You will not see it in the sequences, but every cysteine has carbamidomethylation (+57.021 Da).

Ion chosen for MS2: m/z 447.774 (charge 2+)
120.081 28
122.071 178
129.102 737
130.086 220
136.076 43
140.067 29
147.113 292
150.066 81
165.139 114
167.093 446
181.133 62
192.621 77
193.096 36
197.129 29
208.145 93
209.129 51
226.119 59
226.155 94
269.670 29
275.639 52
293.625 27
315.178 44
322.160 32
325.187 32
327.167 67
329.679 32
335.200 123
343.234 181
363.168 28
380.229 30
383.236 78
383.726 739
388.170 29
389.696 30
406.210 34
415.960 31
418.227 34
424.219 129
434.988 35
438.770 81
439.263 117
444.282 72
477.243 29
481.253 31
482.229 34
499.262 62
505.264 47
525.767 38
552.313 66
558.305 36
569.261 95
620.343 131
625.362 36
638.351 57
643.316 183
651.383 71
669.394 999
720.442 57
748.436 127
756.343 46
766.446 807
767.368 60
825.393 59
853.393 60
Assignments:
m/z 129.102: y1-H2O
m/z 130.086: y1-NH3
m/z 147.113: y1
m/z 197.129: int PV
m/z 208.145: b2-H2O
m/z 209.129: b2-NH3
m/z 226.119: int PQ
m/z 226.155: b2
m/z 325.187: b6 2+
m/z 327.167: int PQT
m/z 335.200: y6 2+
m/z 343.234: y3
m/z 383.726: y7 2+
m/z 424.219: int PPQT
m/z 438.770: p-H2O 2+
m/z 439.263: p-NH3 2+
m/z 444.282: y4
m/z 552.313: b5
m/z 620.343: int PPQTPV
m/z 651.383: y6-H2O
m/z 669.394: y6
m/z 720.442: a7
m/z 748.436: b7
m/z 766.446: y7
First choice: KPPQTPVK (very strong, 99%)
Elemental formula: C41H71N11O11; Monoisotopic mass: 893.5335 Da; Bond coverage: 6 of 7; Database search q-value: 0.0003; From protein: Venom dipeptidyl peptidase 4 (LOC113501552, A0A7E5WD01); Taxon: Trichoplusia ni; Precursor neutral mass: 893.533 Da; Residues the ladder does not order: P3-Q4

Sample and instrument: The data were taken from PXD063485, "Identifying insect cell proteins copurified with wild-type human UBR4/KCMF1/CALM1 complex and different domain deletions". Species: Trichoplusia ni. For digestion, trypsin was used. Acquisition details: instrument Orbitrap Exploris 480, fragmentation HCD.